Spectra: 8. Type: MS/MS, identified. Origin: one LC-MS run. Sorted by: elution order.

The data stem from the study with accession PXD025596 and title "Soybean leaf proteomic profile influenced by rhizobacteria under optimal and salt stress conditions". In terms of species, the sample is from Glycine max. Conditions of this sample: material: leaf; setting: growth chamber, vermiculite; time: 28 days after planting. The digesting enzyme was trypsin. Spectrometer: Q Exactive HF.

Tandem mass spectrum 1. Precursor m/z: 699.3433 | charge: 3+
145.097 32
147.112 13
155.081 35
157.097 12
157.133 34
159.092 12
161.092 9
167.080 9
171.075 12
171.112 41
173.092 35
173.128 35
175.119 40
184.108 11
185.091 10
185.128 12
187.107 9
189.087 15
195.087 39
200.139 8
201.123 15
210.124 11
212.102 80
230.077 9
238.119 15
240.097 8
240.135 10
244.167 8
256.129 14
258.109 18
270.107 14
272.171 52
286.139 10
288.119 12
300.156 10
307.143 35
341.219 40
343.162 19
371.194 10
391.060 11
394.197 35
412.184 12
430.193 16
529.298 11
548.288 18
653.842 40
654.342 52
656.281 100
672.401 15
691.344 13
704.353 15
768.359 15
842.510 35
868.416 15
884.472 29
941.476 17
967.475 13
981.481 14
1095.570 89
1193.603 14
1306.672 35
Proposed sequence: ATTSSLNDPNPNWSNRPPK (confidence 99%)
Explained intensity: 39%
Bond coverage: 8 of 18
Fragment ions: 145.097: a2+, 147.112: y1+, 155.081: b2-H2O+, 159.092: Imm-W, 171.112: y3++, 173.092: b2+, 244.167: y2+, 256.129: b3-H2O+, 341.219: y3+, 343.162: b4-H2O+, 430.193: b5-H2O+, 548.288: y9++, 653.842: y11++, 654.342: y11++ iso1, 768.359: y13++, 884.472: y7+, 981.481: y8-NH3+, 1095.570: y9+, 1306.672: y11+

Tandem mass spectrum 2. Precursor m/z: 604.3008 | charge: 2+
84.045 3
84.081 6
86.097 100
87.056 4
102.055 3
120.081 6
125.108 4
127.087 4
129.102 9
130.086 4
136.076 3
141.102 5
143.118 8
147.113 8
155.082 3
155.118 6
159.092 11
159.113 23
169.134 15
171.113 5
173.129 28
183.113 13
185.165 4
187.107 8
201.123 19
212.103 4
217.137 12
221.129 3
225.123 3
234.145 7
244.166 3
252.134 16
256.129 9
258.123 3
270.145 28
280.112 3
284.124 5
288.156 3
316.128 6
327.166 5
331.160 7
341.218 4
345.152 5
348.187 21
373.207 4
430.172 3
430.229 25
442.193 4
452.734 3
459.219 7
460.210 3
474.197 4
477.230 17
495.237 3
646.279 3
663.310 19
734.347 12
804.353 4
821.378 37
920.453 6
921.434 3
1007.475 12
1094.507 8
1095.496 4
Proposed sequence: LSSVSAWENSK (confidence 99%)
Explained intensity: 72%
Bond coverage: 10 of 10
Fragment ions: 84.045: Imm-E-H2O, 84.081: Imm-K-NH3, 86.097: Imm-L/I, 87.056: Imm-N, 102.055: Imm-E, 129.102: y1-H2O+, 130.086: y1-NH3+, 147.113: y1+, 159.092: Imm-W, 159.113: internal SV-CO, 173.129: a2+, 183.113: b2-H2O+, 187.107: internal SV, 201.123: b2+, 234.145: y2+, 258.123: internal AW, 270.145: b3-H2O+, 288.156: b3+, 316.128: internal WE, 331.160: y3-NH3+, 348.187: y3+, 430.172: internal WEN, 459.219: y4-H2O+, 474.197: internal SAWE, 477.230: y4+, 495.237: y9-H2O++, 646.279: y5-NH3+, 663.310: y5+, 734.347: y6+, 804.353: y7-NH3+, 821.378: y7+, 920.453: y8+, 1007.475: y9+, 1094.507: y10+

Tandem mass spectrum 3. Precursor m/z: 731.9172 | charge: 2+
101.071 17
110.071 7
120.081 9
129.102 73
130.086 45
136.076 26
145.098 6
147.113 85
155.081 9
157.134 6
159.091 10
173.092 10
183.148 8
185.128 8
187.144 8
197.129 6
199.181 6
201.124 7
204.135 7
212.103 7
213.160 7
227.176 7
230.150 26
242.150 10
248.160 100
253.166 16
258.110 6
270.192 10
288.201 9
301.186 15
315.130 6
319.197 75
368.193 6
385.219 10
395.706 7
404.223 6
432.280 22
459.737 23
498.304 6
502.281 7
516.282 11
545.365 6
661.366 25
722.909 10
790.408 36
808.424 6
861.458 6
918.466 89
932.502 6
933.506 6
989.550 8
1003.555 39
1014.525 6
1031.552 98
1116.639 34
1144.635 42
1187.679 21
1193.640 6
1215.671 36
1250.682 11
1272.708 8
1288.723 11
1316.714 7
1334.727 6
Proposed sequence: IRDLYEQLIATK (confidence 99%)
Explained intensity: 87%
Bond coverage: 10 of 11
Protein match: Phosphoribulokinase (LOC100807126, I1L540)
Residues: 387-398
Fragment ions: 101.071: Imm-Q, 129.102: y1-H2O+, 130.086: y1-NH3+, 136.076: Imm-Y, 145.098: internal AT-CO, 147.113: y1+, 155.081: internal AT-H2O, 157.134: internal IA-CO, 173.092: internal AT, 185.128: internal IA, 199.181: internal LI-CO, 227.176: internal LI, 230.150: y2-H2O+, 242.150: internal QL, 248.160: y2+, 253.166: b2-NH3+, 258.110: internal EQ, 270.192: b2+, 301.186: y3-H2O+, 319.197: y3+, 368.193: b3-NH3+, 385.219: b3+, 395.706: b6++, 432.280: y4+, 459.737: b7++, 498.304: b4+, 516.282: b8++, 545.365: y5+, 661.366: b5+, 722.909: prec-H2O++, 790.408: b6+, 918.466: b7+, 1003.555: a8+, 1014.525: b8-NH3+, 1031.552: b8+, 1116.639: a9+, 1144.635: b9+, 1187.679: a10+, 1193.640: y10+, 1215.671: b10+, 1288.723: a11+, 1316.714: b11+

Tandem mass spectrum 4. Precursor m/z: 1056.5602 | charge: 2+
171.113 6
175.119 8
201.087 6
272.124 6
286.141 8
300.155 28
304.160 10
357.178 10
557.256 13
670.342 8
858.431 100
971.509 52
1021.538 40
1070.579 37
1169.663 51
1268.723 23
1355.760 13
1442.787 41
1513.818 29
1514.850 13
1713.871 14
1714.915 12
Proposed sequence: IGEVAEASSVVVLPVSAAEER (confidence 99%)
Explained intensity: 83%
Bond coverage: 12 of 20
Protein match: Rubisco accumulation factor 1 C-terminal domain-containing protein (LOC100793519, I1LBR6)
Residues: 285-305
Fragment ions: 171.113: b2+, 175.119: y1+, 201.087: internal AE, 272.124: internal AEA, 286.141: internal GEV, 300.155: b3+, 304.160: y2+, 357.178: internal GEVA, 670.342: b7+, 858.431: y8+, 971.509: y9+, 1070.579: y10+, 1169.663: y11+, 1268.723: y12+, 1355.760: y13+, 1442.787: y14+, 1513.818: y15+

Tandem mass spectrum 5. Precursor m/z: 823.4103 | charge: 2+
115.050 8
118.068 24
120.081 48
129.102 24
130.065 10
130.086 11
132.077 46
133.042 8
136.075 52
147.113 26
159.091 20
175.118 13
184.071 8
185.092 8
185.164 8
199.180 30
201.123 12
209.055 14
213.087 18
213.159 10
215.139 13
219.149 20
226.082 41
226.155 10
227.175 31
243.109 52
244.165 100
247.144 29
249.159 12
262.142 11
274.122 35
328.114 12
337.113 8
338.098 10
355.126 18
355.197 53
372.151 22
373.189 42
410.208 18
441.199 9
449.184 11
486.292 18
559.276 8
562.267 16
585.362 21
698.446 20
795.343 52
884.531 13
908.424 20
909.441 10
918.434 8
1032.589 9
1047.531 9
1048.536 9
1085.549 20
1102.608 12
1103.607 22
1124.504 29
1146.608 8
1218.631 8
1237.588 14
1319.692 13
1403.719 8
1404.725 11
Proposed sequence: NQEQDFWLVIEPK (confidence 90%)
Explained intensity: 42%
Bond coverage: 9 of 12
Fragment ions: 120.081: Imm-F, 129.102: y1-H2O+, 130.086: y1-NH3+, 147.113: y1+, 159.091: Imm-W, 226.082: b2-NH3+, 226.155: y2-H2O+, 243.109: b2+, 244.165: y2+, 355.126: b3-NH3+, 355.197: y3-H2O+, 372.151: b3+, 449.184: internal DFW, 486.292: y4+, 562.267: internal DFWL, 585.362: y5+, 698.446: y6+, 884.531: y7+, 1146.608: y9+, 1403.719: y11+, 1404.725: y11+ iso1

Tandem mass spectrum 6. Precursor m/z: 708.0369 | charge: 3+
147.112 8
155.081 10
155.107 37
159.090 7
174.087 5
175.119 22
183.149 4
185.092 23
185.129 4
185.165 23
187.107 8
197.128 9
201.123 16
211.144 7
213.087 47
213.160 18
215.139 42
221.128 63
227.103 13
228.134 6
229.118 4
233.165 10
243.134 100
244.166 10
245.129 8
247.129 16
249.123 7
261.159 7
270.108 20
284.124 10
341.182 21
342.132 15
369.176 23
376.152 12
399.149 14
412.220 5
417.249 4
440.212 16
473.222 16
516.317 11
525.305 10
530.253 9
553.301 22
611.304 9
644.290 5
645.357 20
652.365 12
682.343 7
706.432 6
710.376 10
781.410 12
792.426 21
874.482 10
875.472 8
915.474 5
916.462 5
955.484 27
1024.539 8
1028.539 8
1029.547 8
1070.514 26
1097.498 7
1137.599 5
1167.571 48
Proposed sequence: LEVPDGVAIVDKEINGPEDL (confidence 90%)
Explained intensity: 34%
Bond coverage: 7 of 19
Protein match: UTP--glucose-1-phosphate uridylyltransferase (LOC100790112, I1MBR7)
Residues: 450-469
Fragment ions: 215.139: a2+, 228.134: internal GVA, 229.118: y2-H2O+, 243.134: b2+, 247.129: y2+, 270.108: internal PDG, 284.124: internal GPE, 342.132: internal PED, 369.176: internal VPDG, 399.149: internal GPED, 440.212: internal PDGVA, 473.222: y4+, 553.301: internal PDGVAI, 611.304: b6+, 644.290: y6+, 710.376: b7+, 781.410: b8+

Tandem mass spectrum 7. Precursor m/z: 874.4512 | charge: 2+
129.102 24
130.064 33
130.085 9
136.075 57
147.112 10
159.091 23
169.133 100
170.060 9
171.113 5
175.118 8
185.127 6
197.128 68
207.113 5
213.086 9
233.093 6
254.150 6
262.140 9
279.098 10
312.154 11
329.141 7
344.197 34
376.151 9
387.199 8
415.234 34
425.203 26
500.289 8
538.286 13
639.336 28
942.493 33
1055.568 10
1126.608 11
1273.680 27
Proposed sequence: YDPVFALGFVTIYDK (confidence 99%)
Explained intensity: 54%
Bond coverage: 11 of 14
Fragment ions: 129.102: y1-H2O+, 130.085: y1-NH3+, 136.075: Imm-Y, 147.112: y1+, 262.140: y2+, 279.098: b2+, 312.154: internal DPV, 344.197: internal PVF, 376.151: b3+, 415.234: internal PVFA, 425.203: y3+, 538.286: y4+, 639.336: y5+, 942.493: y8+, 1055.568: y9+, 1126.608: y10+, 1273.680: y11+

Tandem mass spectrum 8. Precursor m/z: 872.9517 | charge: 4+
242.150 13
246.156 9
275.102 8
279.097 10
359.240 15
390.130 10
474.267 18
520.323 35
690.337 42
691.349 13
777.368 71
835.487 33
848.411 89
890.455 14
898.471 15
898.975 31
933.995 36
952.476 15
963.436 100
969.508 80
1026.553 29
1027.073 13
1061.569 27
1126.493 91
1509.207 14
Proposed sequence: ILGVHIMAPNAGELIHEAAIALQYDASSEDIAR (confidence 90%)
Explained intensity: 86%
Bond coverage: 14 of 32
Fragment ions: 242.150: internal LQ, 246.156: y2+, 279.097: internal YD, 359.240: y3+, 474.267: y4+, 520.323: b5+, 690.337: y6+, 777.368: y7+, 835.487: b8+, 848.411: y8+, 898.471: b17++, 898.975: b17++ iso1, 933.995: b18++, 963.436: y9+, 969.508: b19++, 1061.569: b21++, 1126.493: y10+